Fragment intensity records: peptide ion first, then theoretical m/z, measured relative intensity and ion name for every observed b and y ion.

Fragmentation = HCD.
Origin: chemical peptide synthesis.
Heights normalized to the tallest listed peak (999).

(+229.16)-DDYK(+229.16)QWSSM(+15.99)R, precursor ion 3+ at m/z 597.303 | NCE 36
175.119 / 711 [y1], 345.197 / 384 [b1], 460.224 / 999 [b2], 490.776 / 403 [b4^2]
496.218 / 19 [y4], 554.806 / 711 [b5^2], 623.287 / 58 [b3], 647.845 / 365 [b6^2]
665.842 / 135 [y8^2], 691.361 / 653 [b7^2], 723.356 / 38 [y9^2], 734.877 / 384 [b8^2]
808.395 / 135 [b9^2], 980.545 / 19 [b4]

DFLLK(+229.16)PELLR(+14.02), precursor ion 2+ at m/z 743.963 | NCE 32
189.135 / 410 [y1], 263.103 / 130 [b2], 302.219 / 50 [y2], 376.187 / 90 [b3]
415.303 / 90 [y3], 499.832 / 70 [y6^2], 556.374 / 110 [y7^2], 612.916 / 110 [y8^2]
641.398 / 260 [y5], 686.450 / 999 [y9^2], 846.529 / 270 [b5], 998.656 / 70 [y6]
1072.624 / 70 [b7], 1111.740 / 60 [y7], 1185.708 / 60 [b8], 1298.792 / 90 [b9]

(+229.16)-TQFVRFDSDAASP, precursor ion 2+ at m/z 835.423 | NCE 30
116.071 / 420 [y1], 203.103 / 400 [y2], 274.140 / 10 [y3], 331.218 / 110 [b1]
459.276 / 60 [b2], 504.795 / 20 [b6^2], 562.309 / 549 [b7^2], 605.825 / 30 [b8^2]
606.345 / 80 [b3], 663.338 / 979 [b9^2], 698.857 / 260 [b10^2], 705.413 / 90 [b4]
734.375 / 559 [b11^2], 777.891 / 999 [b12^2], 861.514 / 10 [b5], 965.432 / 10 [y9]
1064.501 / 20 [y10], 1123.610 / 30 [b7], 1211.569 / 20 [y11], 1325.669 / 40 [b9]
1339.628 / 30 [y12], 1396.706 / 20 [b10], 1467.743 / 50 [b11], 1554.775 / 30 [b12]

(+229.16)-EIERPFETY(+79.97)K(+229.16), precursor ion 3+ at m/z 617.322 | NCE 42
359.213 / 799 [b1], 360.680 / 140 [y3^2], 376.276 / 999 [y1], 379.224 / 440 [b4^2]
427.750 / 60 [b5^2], 472.297 / 659 [b2], 501.285 / 80 [b6^2], 547.262 / 40 [y6^2]
565.806 / 230 [b7^2], 601.339 / 569 [b3], 616.330 / 80 [b8^2], 619.305 / 320 [y2]
625.313 / 60 [y7^2], 720.353 / 460 [y3], 737.844 / 90 [b9^2], 746.376 / 120 [y9^2]
757.441 / 90 [b4], 849.396 / 110 [y4], 996.464 / 150 [y5], 1093.517 / 180 [y6]

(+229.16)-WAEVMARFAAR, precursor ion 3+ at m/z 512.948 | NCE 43
175.119 / 939 [y1], 246.156 / 80 [y2], 310.685 / 40 [y5^2], 317.193 / 170 [y3]
346.204 / 50 [y6^2], 411.724 / 50 [y7^2], 416.250 / 280 [b1], 461.258 / 380 [y8^2]
464.262 / 400 [y4], 487.287 / 500 [b2], 525.779 / 40 [y9^2], 537.292 / 160 [b7^2]
561.298 / 240 [y10^2], 610.826 / 60 [b8^2], 616.329 / 999 [b3], 646.345 / 100 [b9^2]
681.863 / 80 [b10^2], 715.398 / 320 [b4], 822.440 / 20 [y7], 846.438 / 80 [b5]
917.475 / 20 [b6], 921.509 / 10 [y8], 1121.588 / 20 [y10]

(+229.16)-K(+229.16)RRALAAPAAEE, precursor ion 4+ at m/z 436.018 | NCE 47
148.060 / 999 [y1], 294.218 / 20 [b1^2], 300.548 / 50 [b3^3], 324.227 / 90 [b4^3]
361.922 / 160 [b5^3], 372.268 / 60 [b2^2], 385.601 / 370 [b6^3], 409.280 / 240 [b7^3]
441.631 / 310 [b8^3], 450.319 / 130 [b3^2], 465.310 / 70 [b9^3], 485.837 / 120 [b4^2]
542.379 / 270 [b5^2], 577.898 / 709 [b6^2], 587.428 / 30 [b1], 613.417 / 300 [b7^2]
661.943 / 250 [b8^2], 697.461 / 70 [b9^2], 743.529 / 20 [b2]

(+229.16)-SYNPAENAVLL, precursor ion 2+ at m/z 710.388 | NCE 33
245.186 / 263 [y2], 480.266 / 53 [b2], 594.308 / 999 [b3], 762.398 / 552 [b5]
891.441 / 447 [b6], 1005.484 / 158 [b7], 1076.521 / 447 [b8], 1175.589 / 210 [b9]